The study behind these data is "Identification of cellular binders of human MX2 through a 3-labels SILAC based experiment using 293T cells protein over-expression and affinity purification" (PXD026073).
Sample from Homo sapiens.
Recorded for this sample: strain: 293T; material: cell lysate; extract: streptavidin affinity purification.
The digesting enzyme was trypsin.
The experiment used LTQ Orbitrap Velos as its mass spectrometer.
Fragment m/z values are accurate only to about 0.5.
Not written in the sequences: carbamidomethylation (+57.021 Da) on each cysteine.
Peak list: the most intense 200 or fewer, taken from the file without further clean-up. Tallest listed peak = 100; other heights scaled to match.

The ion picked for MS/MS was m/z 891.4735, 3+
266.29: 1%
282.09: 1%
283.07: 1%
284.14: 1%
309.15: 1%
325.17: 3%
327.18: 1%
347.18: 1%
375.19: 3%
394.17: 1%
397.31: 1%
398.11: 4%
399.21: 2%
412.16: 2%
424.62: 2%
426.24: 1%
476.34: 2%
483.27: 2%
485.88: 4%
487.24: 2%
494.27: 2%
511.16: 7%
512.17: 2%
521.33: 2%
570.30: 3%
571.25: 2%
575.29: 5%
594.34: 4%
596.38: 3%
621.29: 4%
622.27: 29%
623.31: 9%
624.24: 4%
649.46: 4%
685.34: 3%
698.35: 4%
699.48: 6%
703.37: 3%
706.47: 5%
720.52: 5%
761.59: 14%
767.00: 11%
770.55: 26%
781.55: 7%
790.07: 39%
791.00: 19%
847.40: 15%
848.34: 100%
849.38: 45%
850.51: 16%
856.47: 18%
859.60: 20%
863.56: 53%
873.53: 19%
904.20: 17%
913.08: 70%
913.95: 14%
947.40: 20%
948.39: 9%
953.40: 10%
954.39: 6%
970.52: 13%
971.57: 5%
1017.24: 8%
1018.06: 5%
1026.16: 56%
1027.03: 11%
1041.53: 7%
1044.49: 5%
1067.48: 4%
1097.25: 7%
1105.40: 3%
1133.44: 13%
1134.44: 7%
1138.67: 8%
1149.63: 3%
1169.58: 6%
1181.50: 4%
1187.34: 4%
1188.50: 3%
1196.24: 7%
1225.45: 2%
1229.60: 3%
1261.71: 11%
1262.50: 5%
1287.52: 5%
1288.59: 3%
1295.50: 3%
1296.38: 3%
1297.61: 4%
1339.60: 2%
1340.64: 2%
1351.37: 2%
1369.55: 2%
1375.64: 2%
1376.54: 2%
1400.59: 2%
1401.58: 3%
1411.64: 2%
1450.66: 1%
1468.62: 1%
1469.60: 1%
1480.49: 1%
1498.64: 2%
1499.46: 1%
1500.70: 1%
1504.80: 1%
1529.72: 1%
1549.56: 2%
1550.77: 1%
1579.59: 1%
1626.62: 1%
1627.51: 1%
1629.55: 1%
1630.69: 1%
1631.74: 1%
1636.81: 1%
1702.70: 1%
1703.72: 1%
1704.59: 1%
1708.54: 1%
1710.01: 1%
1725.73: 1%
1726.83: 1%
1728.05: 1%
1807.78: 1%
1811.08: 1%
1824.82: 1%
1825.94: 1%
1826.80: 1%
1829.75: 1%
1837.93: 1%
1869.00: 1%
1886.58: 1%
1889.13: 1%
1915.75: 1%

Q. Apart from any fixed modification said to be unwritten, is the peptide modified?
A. Yes. Mods: a heavy SILAC label on R3 and a SILAC label on K24.

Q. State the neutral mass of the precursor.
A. Applying (m/z − 1.00728) × 3 yields 2671.399 Da.

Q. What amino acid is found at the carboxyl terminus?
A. Lysine, i.e. K.

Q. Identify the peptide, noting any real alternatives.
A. VLR[Label:13C(6)]PQVTAVAQQNQGEVPEPQDMK[Label:2H(4)], 99%

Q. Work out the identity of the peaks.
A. 848.34 y7, 913.08 b17^2, 1026.16 b19^2, 863.56 b16^2, 849.38 y7 13C, 790.07 b15-18^2, 622.27 y5, 770.55 b14^2, 947.40 y8, 904.20 b17-18^2, 761.59 b14-18^2, 970.52 b9, 1133.44 y10, 1261.71 b23^2, 623.31 y5 13C, 948.39 y8 13C, 1138.67 b21^2, 1017.24 b19-18^2, 1196.24 b22^2, 1041.53 b10, 1134.44 y10 13C, 699.48 b6, 1169.58 b11, 971.57 b9 13C, 706.47 b13^2, 1297.61 b12, 485.88 b9^2, 649.46 b12^2, 1149.63 y21^2, 375.19 b3, 521.33 b10^2, 1375.64 y12, 1631.74 y14, 1702.70 y15

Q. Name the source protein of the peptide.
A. Cytoplasmic dynein 1 heavy chain 1 (DYNC1H1, Q14204), residues 483 to 506.

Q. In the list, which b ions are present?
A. b3, b6, b9, b10, b11, b12, b13, b14, b16, b17, b19, b21, b22 and b23.

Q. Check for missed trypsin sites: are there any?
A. No.